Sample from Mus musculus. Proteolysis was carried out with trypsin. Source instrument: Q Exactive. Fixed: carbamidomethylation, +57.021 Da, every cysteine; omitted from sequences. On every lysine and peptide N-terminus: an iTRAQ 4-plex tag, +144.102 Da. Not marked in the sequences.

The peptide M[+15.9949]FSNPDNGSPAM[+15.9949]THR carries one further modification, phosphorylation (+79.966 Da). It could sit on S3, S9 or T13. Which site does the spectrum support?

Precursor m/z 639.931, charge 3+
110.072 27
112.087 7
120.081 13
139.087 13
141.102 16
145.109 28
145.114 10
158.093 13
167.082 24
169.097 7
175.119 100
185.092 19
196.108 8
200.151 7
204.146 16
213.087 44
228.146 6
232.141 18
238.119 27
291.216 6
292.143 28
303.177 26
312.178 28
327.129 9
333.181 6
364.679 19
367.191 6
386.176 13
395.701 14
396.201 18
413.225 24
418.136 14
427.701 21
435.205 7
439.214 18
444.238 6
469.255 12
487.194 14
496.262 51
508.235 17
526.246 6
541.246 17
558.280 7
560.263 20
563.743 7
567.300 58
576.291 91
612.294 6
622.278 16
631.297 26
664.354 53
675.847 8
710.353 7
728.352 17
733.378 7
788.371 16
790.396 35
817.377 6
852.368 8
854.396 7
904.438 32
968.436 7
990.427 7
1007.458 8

So it is S9: M[+15.9949]FSNPDNGS[+79.9663]PAM[+15.9949]THR. When tested against y3 at 413.225, y4 at 560.263 and y5 at 631.297, the placement at S9 holds and the placement at T13 does not. The signal assigned to b3 at 526.246 and b6 at 852.368 is compatible with S9 and not with S3.

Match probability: 99%
Fragment ions: 110.072 is immonium H, 112.087 is immonium R-17, 120.081 is immonium F, 145.109 is whole tag, 158.093 is y1-17, 175.119 is y1, 292.143 is b1, 312.178 is y2, 327.129 is int NPD, 364.679 is y6^2, 396.201 is y3-17, 413.225 is y3, 427.701 is y8-98^2, 439.214 is b2, 496.262 is y4-64, 508.235 is b3-18, 526.246 is b3, 560.263 is y4, 567.300 is y5-64, 576.291 is b4-64, 622.278 is b4-18, 631.297 is y5, 664.354 is y6-64, 728.352 is y6, 788.371 is b6-64, 852.368 is b6, 854.396 is y8-98, 968.436 is y9-98